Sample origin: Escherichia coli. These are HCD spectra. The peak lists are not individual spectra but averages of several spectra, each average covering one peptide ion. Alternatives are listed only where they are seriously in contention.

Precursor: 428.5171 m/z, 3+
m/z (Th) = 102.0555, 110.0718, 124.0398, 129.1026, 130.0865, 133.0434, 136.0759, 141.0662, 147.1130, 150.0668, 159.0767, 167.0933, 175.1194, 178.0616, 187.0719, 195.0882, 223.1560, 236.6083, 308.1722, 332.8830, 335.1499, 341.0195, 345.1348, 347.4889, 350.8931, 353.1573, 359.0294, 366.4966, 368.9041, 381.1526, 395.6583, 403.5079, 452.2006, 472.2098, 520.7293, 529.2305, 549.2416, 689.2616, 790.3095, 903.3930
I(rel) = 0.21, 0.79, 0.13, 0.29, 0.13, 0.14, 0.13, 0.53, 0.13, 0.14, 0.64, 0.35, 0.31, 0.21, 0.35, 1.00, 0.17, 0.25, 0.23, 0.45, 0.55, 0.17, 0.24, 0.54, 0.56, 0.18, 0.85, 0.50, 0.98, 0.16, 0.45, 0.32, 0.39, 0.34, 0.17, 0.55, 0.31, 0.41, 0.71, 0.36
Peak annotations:
175.1194: y1
335.1499: y2
472.2098: y3
236.6083: y3^2
529.2305: y4
689.2616: y5
345.1348: y5^2
790.3095: y6
395.6583: y6^2
903.3930: y7
452.2006: y7^2
520.7293: y8^2
347.4889: y8^3
549.2416: y9^2
366.4966: y9^3
187.0719: b2
381.1526: b4
159.0767: a2
353.1573: a4
167.0933: internal GH-28
195.0882: internal GH
308.1722: internal GHI
102.0555: E immonium
110.0718: H immonium
133.0434: C(cam) immonium
Putative IDs:
1) GEGHITC[Carbamidomethyl]GHC[Carbamidomethyl]R (very strong)
PTMs: carbamidomethylation on C7 and carbamidomethylation on C10 | Chemical formula: C49H78N20O17S2 | Calculated mass: 1282.5295 Da | Explained intensity: 66% | Cleavages seen: 9 of 10 | Taxon: Escherichia coli | Order not shown by the fragments: G1-E2